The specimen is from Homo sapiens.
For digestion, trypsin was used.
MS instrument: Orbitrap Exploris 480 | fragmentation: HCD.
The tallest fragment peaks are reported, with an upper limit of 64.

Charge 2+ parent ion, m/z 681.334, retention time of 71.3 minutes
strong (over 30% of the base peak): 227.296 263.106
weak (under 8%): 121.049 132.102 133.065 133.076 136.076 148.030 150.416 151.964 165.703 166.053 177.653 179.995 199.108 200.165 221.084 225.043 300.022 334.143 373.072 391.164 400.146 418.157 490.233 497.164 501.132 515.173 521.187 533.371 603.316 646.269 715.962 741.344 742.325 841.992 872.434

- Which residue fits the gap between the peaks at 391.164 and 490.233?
  Here the gap is 99.069, a match for valine (V) with its residue mass of 99.068.

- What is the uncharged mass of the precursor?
  Multiplying (m/z − 1.00728) by 2 gives a neutral mass of 1360.653 Da.

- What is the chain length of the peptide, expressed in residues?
  Residue count: 13.

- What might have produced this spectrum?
  DSNTDILLVGAPM(ox) (confidence 95%)

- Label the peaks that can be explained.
  y1 166.053, y2-CH4SO 199.108, y2 263.106, y3 334.143, y4 391.164, b4-H2O 400.146, b4 418.157, y5 490.233, b5-H2O 515.173, y6 603.316, b6 646.269, b7-H2O 741.344, b7-NH3 742.325, b8 872.434

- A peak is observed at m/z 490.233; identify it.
  m/z 490.233 is labelled y5, which refers to the last 5 residues (VGAPM), charge 1+.

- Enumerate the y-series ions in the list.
  y1, y2, y3, y4, y5 and y6.